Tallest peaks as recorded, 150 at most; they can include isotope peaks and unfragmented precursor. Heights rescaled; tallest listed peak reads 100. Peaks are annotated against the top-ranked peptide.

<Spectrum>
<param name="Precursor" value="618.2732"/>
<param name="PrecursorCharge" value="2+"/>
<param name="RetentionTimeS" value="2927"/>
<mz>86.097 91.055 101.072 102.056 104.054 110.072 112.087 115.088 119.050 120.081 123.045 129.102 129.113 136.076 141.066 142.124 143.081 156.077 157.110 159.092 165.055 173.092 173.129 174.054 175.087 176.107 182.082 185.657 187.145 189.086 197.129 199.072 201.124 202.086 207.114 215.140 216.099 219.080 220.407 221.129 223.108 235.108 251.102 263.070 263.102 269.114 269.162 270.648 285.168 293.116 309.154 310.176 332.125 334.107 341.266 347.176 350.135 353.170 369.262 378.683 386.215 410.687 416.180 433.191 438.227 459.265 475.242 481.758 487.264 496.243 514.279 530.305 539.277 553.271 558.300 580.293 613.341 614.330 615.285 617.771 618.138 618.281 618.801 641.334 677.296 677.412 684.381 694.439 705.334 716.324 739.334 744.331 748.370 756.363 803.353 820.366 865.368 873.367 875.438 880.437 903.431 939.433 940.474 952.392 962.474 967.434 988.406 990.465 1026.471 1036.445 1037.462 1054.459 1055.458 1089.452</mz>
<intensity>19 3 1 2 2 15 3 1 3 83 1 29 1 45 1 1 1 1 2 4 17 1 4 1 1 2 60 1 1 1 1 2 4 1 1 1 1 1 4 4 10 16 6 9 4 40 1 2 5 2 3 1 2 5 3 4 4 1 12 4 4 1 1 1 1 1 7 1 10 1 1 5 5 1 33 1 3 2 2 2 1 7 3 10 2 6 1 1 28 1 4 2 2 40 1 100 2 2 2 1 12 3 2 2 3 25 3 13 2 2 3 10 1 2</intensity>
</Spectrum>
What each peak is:
- 182.08: y1
- 269.11: y2
- 416.18: y3
- 285.17: b2
- 386.22: b3
- 487.26: b4
- 558.30: b5
- 705.33: b6
- 353.17: b6++
- 820.37: b7
- 410.69: b7++
- 967.43: b8
- 1054.46: b9
- 251.10: y2-H2O
- 270.65: b5-H2O++
- 641.33: b6-CH4SO
- 756.36: b7-CH4SO
- 903.43: b8-CH4SO
- 990.47: b9-CH4SO
- 1036.45: b9-H2O
- 129.11: a1
- 459.27: a4
- 530.31: a5
- 939.43: a8
- 1026.47: a9
- 173.09: internal TA
- 207.11: internal FS-CO
- 219.08: internal AM(+15.99)
- 235.11: internal FS
- 263.07: internal M(+15.99)D
- 263.10: internal DF
- 332.13: internal DFS-H2O
- 334.11: internal AM(+15.99)D
- 350.14: internal DFS
- 101.07: immonium Q
- 104.05: immonium M
- 112.09: immonium R-NH3
- 120.08: immonium F
- 136.08: immonium Y
- 1055.46: b9 13C
Matches:
1. RQTTAM(+15.99)DFSY (confidence 0.99)
Error: +2.4 ppm; Intensity explained: 70%; Bonds covered: 8 of 9; Neutral mass: 1234.532 Da; Order not fixed by the main ion series: R1-Q2

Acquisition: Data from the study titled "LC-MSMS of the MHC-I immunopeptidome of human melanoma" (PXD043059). The material is from Homo sapiens. Sample conditions: extract: MHC class I immunoprecipitated peptides. The workflow contained no protease digestion step. Instrument = orbitrap.